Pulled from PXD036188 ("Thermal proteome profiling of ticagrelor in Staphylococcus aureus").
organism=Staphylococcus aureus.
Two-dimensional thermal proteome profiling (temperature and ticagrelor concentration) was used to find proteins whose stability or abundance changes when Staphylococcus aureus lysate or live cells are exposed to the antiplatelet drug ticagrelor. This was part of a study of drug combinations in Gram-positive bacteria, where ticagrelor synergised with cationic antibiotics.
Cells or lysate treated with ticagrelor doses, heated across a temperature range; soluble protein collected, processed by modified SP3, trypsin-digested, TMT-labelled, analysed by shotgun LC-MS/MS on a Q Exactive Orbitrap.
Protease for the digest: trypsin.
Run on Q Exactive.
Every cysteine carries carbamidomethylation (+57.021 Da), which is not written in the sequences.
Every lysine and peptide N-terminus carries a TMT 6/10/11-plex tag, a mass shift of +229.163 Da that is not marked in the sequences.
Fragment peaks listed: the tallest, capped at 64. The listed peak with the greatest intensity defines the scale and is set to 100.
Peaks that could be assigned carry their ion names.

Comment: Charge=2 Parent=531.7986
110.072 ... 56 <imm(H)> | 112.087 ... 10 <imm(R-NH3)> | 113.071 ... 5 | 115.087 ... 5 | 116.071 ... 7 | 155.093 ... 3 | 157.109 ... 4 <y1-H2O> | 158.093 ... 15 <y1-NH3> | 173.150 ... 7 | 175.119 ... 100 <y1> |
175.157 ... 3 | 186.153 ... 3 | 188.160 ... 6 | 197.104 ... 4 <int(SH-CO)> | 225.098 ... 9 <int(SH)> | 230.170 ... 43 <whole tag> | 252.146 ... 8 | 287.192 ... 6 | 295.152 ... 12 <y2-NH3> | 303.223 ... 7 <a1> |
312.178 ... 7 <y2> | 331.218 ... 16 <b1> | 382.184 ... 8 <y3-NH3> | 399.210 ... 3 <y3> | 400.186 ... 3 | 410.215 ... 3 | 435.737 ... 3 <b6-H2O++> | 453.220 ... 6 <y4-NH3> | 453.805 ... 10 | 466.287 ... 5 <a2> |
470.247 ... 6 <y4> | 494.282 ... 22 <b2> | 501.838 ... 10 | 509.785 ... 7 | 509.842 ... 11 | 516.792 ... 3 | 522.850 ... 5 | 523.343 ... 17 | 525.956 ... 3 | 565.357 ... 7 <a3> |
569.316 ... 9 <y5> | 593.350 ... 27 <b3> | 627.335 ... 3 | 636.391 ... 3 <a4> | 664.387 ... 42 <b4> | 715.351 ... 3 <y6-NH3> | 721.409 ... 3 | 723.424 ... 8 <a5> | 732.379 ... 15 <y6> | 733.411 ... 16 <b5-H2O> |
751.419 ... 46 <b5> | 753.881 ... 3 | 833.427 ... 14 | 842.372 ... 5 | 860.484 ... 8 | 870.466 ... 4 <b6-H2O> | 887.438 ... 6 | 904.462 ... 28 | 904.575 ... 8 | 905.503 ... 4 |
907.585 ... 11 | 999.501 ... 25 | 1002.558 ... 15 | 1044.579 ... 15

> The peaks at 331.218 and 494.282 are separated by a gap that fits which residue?
Taking the difference yields 163.064, in agreement with tyrosine (Y), residue mass 163.063.

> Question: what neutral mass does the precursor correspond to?
Using (m/z − 1.00728) × 2, the mass is 1061.583 Da.

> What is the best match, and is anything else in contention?
* TYVASHR: confident, 99%